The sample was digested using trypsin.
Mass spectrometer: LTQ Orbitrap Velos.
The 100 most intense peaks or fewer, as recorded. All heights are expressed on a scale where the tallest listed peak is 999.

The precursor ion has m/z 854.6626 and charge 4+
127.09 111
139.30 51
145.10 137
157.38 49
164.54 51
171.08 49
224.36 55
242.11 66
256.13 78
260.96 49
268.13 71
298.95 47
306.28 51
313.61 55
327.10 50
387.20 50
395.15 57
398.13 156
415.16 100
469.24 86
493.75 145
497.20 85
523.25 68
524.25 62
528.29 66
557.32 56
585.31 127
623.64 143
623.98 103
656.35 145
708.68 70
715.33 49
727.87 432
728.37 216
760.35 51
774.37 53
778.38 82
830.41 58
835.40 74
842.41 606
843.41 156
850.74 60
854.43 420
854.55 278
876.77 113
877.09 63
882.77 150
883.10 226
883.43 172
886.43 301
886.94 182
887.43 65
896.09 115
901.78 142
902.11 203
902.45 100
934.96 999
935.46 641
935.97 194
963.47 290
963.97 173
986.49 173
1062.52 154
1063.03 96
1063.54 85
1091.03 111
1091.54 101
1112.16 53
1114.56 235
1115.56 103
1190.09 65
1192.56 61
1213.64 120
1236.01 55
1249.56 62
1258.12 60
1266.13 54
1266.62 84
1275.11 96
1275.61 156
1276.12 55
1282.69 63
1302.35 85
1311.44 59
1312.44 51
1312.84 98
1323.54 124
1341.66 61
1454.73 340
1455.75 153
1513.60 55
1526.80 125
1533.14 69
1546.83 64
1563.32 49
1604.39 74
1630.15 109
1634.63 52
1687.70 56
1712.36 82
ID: not identified
Precursor neutral mass: 3414.621 Da